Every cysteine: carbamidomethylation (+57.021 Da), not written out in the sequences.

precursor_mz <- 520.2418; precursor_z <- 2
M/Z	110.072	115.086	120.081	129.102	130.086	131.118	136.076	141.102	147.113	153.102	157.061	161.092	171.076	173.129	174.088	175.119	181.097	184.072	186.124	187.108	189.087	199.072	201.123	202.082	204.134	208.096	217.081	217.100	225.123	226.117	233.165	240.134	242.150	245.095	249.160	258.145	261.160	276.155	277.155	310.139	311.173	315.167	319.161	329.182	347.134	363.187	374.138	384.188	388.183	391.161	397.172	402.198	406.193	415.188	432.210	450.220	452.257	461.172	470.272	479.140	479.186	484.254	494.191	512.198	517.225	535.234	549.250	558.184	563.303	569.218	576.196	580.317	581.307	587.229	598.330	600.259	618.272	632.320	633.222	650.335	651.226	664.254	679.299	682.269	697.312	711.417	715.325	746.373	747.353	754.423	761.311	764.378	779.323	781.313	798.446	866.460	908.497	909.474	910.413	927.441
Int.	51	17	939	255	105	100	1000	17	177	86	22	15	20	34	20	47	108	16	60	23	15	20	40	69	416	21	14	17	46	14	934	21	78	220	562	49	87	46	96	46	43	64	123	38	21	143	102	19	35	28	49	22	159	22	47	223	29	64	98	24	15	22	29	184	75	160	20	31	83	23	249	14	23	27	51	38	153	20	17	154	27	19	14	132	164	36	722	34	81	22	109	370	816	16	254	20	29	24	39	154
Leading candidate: FIPM[+15.9949]ESN[+0.9840]GK
Conf.: very strong
Modified residues: oxidation on M4 and deamidation on N7
Explained intensity: 51%
Measured neutral mass: 1038.469 Da
Order not fixed by the main ion series: F1-I2
Peak identities: 120.081 imm F, 129.102 y1-H2O, 130.086 y1-NH3, 147.113 y1, 186.124 y2-H2O, 187.108 y2-NH3, 204.134 y2, 233.165 a2, 261.160 b2, 319.161 y3, 374.138 int. PM[+15.9949]E, 388.183 y4-H2O, 406.193 y4, 461.172 int. PM[+15.9949]ES, 479.140 int. M[+15.9949]ESN[+0.9840], 517.225 y5-H2O, 535.234 y5, 576.196 int. PM[+15.9949]ESN[+0.9840], 618.272 y6-CH4SO, 633.222 int. PM[+15.9949]ESN[+0.9840]G, 664.254 y6-H2O, 682.269 y6, 715.325 y7-CH4SO, 761.311 y7-H2O, 779.323 y7

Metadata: The study's record names Spodoptera frugiperda and Trichoplusia ni. Digestion protease: trypsin. Charge deconvolution was applied to those fragments whose charge was readable.